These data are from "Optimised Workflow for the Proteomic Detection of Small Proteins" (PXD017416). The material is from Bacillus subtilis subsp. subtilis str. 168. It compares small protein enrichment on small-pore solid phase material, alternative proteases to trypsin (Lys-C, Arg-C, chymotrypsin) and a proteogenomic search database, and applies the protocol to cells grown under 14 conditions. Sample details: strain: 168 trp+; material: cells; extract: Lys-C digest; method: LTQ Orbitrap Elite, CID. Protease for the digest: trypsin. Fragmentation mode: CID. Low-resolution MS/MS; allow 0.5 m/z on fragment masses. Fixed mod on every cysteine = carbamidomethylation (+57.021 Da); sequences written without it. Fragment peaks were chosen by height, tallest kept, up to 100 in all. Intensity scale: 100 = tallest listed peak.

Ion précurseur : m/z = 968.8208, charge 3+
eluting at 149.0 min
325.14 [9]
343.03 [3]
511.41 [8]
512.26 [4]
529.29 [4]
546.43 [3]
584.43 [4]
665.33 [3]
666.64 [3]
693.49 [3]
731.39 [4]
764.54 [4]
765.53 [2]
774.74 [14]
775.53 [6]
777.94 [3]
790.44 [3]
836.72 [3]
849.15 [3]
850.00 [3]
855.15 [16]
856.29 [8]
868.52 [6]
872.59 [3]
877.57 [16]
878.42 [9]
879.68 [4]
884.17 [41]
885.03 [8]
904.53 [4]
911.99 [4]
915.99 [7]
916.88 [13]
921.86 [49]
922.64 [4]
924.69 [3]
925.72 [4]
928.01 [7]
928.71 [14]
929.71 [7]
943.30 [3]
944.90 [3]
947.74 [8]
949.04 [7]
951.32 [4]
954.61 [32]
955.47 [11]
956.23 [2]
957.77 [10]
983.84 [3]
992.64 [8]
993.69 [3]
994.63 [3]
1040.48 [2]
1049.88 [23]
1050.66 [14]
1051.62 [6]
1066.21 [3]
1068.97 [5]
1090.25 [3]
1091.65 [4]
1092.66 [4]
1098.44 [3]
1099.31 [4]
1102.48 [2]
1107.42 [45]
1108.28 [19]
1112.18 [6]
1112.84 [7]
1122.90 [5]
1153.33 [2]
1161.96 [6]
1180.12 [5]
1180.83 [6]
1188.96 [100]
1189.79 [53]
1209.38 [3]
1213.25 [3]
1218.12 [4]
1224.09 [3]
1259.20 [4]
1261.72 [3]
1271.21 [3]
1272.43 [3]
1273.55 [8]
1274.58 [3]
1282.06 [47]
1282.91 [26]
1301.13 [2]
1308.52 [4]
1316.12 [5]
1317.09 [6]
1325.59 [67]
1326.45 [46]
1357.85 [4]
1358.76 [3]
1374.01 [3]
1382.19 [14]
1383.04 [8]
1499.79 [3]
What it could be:
1) [+43.0058]-VISWYDNESGYSNRVVDLAAYIAKK [highly likely]
Formula: C131H198N34O41
Precursor error: -1.7 ppm
Share of listed intensity explained: 49%
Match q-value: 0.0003
Protein: Glyceraldehyde-3-phosphate dehydrogenase 1 (gapA, P09124)
Location: 309-333
Taxon: Bacillus subtilis
Precursor neutral mass: 2903.441 Da
Peak identities: 325.14 (b3-H2O) | 511.41 (b4-H2O) | 512.26 (b4-H2O iso1) | 529.29 (b4) | 693.49 (y6) | 764.54 (y7) | 765.53 (y7 iso1) | 774.74 (y14²⁺) | 855.15 (y22³⁺) | 877.57 (y8) | 878.42 (y8 iso1) | 884.17 (y23³⁺) | 904.53 (b7-NH3) | 921.86 (y24³⁺) | 992.64 (y9 or y18²⁺) | 1049.88 (y19²⁺) | 1091.65 (y10) | 1092.66 (y10 iso1) | 1107.42 (y20²⁺) | 1188.96 (y21²⁺) | 1282.06 (y22²⁺) | 1325.59 (y23²⁺) | 1382.19 (y24²⁺)